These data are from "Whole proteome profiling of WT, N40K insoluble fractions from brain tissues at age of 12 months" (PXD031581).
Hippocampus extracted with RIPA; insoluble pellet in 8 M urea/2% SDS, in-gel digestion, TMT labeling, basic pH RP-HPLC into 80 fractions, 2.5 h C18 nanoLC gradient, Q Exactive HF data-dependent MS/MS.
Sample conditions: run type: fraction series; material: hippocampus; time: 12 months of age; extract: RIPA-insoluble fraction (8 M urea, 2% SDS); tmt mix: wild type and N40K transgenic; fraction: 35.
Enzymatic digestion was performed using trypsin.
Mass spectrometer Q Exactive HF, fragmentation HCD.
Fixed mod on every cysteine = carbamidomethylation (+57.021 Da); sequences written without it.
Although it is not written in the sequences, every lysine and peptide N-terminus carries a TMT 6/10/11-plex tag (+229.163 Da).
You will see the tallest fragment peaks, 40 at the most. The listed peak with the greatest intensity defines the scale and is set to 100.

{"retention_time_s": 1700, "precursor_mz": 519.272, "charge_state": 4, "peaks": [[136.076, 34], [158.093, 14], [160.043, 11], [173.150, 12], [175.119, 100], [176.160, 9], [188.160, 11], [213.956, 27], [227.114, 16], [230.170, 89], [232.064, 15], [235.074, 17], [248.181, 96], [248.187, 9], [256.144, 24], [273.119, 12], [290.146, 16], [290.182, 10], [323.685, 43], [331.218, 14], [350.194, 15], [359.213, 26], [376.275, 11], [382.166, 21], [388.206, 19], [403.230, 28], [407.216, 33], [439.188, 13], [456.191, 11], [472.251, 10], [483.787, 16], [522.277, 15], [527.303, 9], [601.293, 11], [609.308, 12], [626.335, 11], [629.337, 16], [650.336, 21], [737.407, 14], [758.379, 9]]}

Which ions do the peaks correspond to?
immonium Y = 136.076, y1-NH3 = 158.093, y1 = 175.119, tag ion = 230.170, y2-NH3 = 273.119, y2 = 290.146, y5(2+) = 323.685, a1 = 331.218, b1 = 359.213, y6(2+) = 388.206, y3 = 403.230, SRLD internal = 472.251, b4(2+) = 483.787, b2 = 522.277, b5(2+) = 527.303, b3 = 609.308, y5-NH3 = 629.337, b7(2+) = 650.336, b9(2+) = 758.379

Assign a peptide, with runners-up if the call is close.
{"EYSKSMDESRLDR": "firm"}

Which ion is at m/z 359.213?
Assignment for m/z 359.213: b1, i.e. the first residue (E), charge 1+.

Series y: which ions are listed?
y1, y2, y3, y5 and y6.

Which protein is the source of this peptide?
Ras/Rap GTPase-activating protein SynGAP (Syngap1, F6SEU4), residues 1179 to 1191.

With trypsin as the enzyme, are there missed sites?
2 left uncut: after K4 and R10.